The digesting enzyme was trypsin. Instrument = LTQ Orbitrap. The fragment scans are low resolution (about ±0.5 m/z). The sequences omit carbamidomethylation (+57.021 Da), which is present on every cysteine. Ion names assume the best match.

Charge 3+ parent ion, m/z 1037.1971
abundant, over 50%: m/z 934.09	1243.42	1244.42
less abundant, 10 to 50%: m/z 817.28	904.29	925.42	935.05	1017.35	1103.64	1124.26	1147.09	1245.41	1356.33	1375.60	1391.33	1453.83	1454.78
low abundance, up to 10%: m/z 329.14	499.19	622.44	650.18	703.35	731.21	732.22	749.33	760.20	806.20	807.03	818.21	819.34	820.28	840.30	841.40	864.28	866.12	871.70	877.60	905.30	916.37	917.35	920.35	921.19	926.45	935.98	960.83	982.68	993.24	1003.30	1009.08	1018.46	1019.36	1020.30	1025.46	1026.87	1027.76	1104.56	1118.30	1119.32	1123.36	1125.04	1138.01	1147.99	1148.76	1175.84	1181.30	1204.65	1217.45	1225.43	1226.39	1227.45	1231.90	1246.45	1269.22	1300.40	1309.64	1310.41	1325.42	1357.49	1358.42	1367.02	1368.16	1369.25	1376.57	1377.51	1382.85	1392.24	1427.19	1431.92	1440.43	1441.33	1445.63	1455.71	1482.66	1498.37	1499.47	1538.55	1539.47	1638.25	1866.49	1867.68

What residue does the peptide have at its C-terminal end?
Lysine, symbol K.

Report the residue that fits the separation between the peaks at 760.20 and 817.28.
The residue mass of glycine (G) is 57.02, which matches the gap of 57.08.

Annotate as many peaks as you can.
y8 at 703.35; y9 at 760.20; y10 at 817.28; y11 at 904.29; y12 at 1017.35; y14 at 1243.42; y14^2+ at 622.44; y27^2+ at 1309.64; y28^2+ at 1391.33; b3 at 329.14; b6 at 650.18; b8 at 864.28; b16^2+ at 877.60; b17^2+ at 934.09; b20^2+ at 1103.64; b21^2+ at 1147.09; b27^2+ at 1375.60; b29^2+ at 1453.83; y14-H2O at 1225.43; b7-H2O at 731.21; b7-NH3 at 732.22; b10-NH3 at 1124.26; b17-NH3^2+ or b17-H2O^2+ at 925.42; y10 isotope at 818.21; y11 isotope at 905.30; y12 isotope at 1018.46; y14-H2O isotope at 1226.39; y14 isotope at 1244.42

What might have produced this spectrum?
- TQVYGTVDYNKVKDAALPELSGGGNATGVGK 99%

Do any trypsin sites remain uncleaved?
Yes: after K11 and K13 (2 in all).

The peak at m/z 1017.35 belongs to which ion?
The signal at m/z 1017.35 is annotated y12: the last 12 residues (LSGGGNATGVGK), charge 1+.

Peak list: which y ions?
y8, y9, y10, y11, y12, y14, y27 and y28.

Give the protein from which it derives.
Porin (GJQ57_19625, A0A7X2HQK6, Ralstonia pickettii), residues 332 to 362; number of other genes with the same peptide: 2.